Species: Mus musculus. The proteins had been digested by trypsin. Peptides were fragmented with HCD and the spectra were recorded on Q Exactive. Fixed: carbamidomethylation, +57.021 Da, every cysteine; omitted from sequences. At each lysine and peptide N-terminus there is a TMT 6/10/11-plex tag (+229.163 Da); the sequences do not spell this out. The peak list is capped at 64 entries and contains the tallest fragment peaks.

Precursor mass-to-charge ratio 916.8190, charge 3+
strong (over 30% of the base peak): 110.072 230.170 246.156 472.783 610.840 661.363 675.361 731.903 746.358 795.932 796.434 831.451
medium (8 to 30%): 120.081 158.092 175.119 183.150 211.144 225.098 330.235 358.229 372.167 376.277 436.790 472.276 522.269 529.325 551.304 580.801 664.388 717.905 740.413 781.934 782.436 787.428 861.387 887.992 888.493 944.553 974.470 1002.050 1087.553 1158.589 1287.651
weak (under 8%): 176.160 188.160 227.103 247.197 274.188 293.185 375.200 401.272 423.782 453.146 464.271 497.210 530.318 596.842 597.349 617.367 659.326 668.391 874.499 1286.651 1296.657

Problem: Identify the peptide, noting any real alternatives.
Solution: QNKDLM(diox)ELQALIDSHFEAR
P(correct): 0.90

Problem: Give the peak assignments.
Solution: {"175.12": "y_1", "246.16": "y_2", "375.20": "y_3", "522.27": "y_4", "659.33": "y_5", "746.36": "y_6", "861.39": "y_7", "974.47": "y_8", "1087.55": "y_9", "1158.59": "y_10", "1286.65": "y_11", "358.23": "b_1", "472.28": "b_2", "944.55": "b_4", "472.78": "b_4²⁺", "529.33": "b_5²⁺", "610.84": "b_6²⁺", "675.36": "b_7²⁺", "731.90": "b_8²⁺", "795.93": "b_9²⁺", "831.45": "b_10²⁺", "887.99": "b_11²⁺", "1002.05": "b_13²⁺", "158.09": "y_1-NH3", "464.27": "b_4-NH3²⁺", "330.24": "a_1", "225.10": "SH internal", "372.17": "SHF internal", "110.07": "imm(H)", "120.08": "imm(F)", "230.17": "intact tag", "796.43": "b_9²⁺+i", "888.49": "b_11²⁺+i", "1287.65": "y_11+i"}

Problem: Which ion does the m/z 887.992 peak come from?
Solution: m/z 887.992 is b_11²⁺: the first 11 residues (QNKDLMELQAL), charge 2+.

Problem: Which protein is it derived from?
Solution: Troponin T, fast skeletal muscle (Tnnt3, Q9QZ47), residues 78 to 96.

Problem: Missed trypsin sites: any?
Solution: Yes, 1; the enzyme did not cut after K3.